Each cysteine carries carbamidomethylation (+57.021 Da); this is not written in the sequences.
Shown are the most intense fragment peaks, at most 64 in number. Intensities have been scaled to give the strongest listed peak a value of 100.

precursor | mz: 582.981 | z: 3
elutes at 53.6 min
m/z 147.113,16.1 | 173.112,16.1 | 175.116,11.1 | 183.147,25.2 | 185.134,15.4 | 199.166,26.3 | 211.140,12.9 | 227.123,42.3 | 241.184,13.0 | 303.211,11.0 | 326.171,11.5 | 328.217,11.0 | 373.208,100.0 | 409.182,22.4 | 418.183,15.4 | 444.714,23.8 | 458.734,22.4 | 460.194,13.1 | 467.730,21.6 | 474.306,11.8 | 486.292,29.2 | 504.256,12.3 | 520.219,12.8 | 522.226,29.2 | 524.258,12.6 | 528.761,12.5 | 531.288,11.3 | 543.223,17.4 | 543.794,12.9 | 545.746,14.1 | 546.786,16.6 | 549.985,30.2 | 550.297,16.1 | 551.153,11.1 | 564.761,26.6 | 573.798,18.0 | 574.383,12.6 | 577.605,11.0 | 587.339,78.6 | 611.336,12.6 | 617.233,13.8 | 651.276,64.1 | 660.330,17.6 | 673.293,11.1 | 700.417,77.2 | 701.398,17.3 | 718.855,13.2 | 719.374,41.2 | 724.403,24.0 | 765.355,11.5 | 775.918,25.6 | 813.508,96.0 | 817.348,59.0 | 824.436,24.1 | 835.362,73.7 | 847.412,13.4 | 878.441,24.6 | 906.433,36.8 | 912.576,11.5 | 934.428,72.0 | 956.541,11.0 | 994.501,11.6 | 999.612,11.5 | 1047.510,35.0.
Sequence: SRYDEPSVLLTLPEK (prob. 0.99)
Intensity explained: 51%
Bond coverage: 10 of 14
Protein: 3' exoribonuclease family, domain 1 domain-containing protein (TGME49_213930, S8F606)
Protein positions: 342-356
Organism: Toxoplasma gondii
Neutral mass: 1745.921 Da
Peaks accounted for: y(1) 147.11; y(3) 373.21; b(7)-H2O 2+ 409.18; b(7) 2+ 418.18; y(4) 486.29; b(4) 522.23; b(9) 2+ 524.26; y(5) 587.34; b(5) 651.28; y(6) 700.42; y(7) 813.51; b(7)-H2O 817.35; b(7) 835.36; a(8) 906.43; y(8) 912.58; b(8) 934.43; y(9) 999.61; b(9) 1047.51

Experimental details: Organism of origin: Toxoplasma gondii ME49. Proteolysis was carried out with trypsin.